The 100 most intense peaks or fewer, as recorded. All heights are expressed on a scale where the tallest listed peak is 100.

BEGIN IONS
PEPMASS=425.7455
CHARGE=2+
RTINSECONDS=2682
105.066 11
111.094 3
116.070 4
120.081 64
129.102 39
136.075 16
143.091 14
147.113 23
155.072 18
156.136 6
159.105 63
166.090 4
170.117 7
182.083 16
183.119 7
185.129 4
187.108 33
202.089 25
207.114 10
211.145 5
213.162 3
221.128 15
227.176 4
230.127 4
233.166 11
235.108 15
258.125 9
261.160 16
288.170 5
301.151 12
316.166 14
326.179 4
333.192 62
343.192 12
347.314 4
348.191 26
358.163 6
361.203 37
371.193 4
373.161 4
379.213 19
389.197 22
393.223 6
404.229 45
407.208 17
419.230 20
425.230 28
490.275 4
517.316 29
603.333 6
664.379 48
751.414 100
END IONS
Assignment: VSFLAWK (confidence 99%)
Modified residues: none
Formula: C43H63N9O9
Precursor error: +1.8 ppm
Bond coverage: 6 of 6
Neutral mass: 849.476 Da
Annotation: 120.081 -> Imm-F, 129.102 -> y1-H2O, 147.113 -> y1, 185.129 -> internal-LA, 187.108 -> b2, 207.114 -> internal-SF-CO, 230.127 -> internal-AW-CO, 233.166 -> internal-FL-CO, 235.108 -> internal-SF, 258.125 -> internal-AW, 261.160 -> internal-FL, 316.166 -> b3-H2O, 333.192 -> y2, 348.191 -> internal-SFL, 404.229 -> y3, 419.230 -> internal-SFLA, 517.316 -> y4, 664.379 -> y5, 751.414 -> y6

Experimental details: The peptides result from digestion with trypsin.